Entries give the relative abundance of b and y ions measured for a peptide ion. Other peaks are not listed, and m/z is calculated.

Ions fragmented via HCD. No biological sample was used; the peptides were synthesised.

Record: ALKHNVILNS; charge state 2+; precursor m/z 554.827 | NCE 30
<peaks>
* 776.478 -> 100 (b7)
* 220.093 -> 81 (y2)
* 388.742 -> 71 (b7²⁺)
* 889.562 -> 64 (b8)
* 663.394 -> 57 (b6)
* 445.285 -> 39 (b8²⁺)
* 502.306 -> 39 (b9²⁺)
* 332.200 -> 34 (b6²⁺)
* 333.177 -> 29 (y3)
* 106.050 -> 22 (y1)
* 564.325 -> 16 (b5)
* 185.128 -> 12 (b2)
* 446.261 -> 12 (y4)
* 796.431 -> 9 (y7)
* 924.526 -> 8 (y8)
</peaks>

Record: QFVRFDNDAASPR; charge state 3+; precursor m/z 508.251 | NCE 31
<peaks>
* 430.241 -> 100 (y4)
* 501.278 -> 52 (y5)
* 624.310 -> 52 (y11²⁺)
* 359.204 -> 47 (y3)
* 697.844 -> 24 (y12²⁺)
* 175.119 -> 19 (y1)
* 616.305 -> 18 (y6)
* 272.172 -> 17 (y2)
* 730.348 -> 13 (y7)
* 574.776 -> 12 (y10²⁺)
* 276.134 -> 3 (b2)
* 375.203 -> 3 (b3)
* 793.399 -> 3 (b6)
* 1022.469 -> 3 (b8)
* 180.106 -> 2 (y3²⁺)
* 454.225 -> 2 (b7²⁺)
* 511.738 -> 2 (b8²⁺)
* 251.143 -> 1 (y5²⁺)
* 397.203 -> 1 (b6²⁺)
* 626.291 -> 1 (b11²⁺)
* 845.375 -> 1 (y8)
* 992.443 -> 1 (y9)
</peaks>

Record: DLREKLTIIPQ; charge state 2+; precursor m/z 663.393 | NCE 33
<peaks>
* 244.129 -> 100 (y2)
* 1082.657 -> 14 (b9)
* 147.076 -> 12 (y1)
* 471.287 -> 6 (y8²⁺)
* 969.573 -> 6 (b8)
* 357.213 -> 3 (y3)
* 485.290 -> 3 (b8²⁺)
* 941.567 -> 2 (y8)
* 428.748 -> 1 (b7²⁺)
* 541.832 -> 1 (b9²⁺)
* 755.441 -> 1 (b6)
* 856.489 -> 1 (b7)
</peaks>

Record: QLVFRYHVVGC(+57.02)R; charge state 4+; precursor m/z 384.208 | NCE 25
<peaks>
* 491.239 -> 100 (y4)
* 392.171 -> 95 (y3)
* 398.538 -> 80 (y9³⁺)
* 431.561 -> 80 (y10³⁺)
* 590.308 -> 24 (y5)
* 597.303 -> 24 (y9²⁺)
* 703.380 -> 15 (y11²⁺)
* 469.256 -> 14 (y11³⁺)
* 349.515 -> 7 (y8³⁺)
* 175.119 -> 6 (y1)
* 246.123 -> 6 (y4²⁺)
* 646.838 -> 6 (y10²⁺)
* 295.658 -> 5 (y5²⁺)
* 523.769 -> 5 (y8²⁺)
* 335.150 -> 4 (y2)
* 472.759 -> 4 (b7²⁺)
* 364.187 -> 2 (y6²⁺)
* 445.719 -> 2 (y7²⁺)
* 522.293 -> 2 (b8²⁺)
</peaks>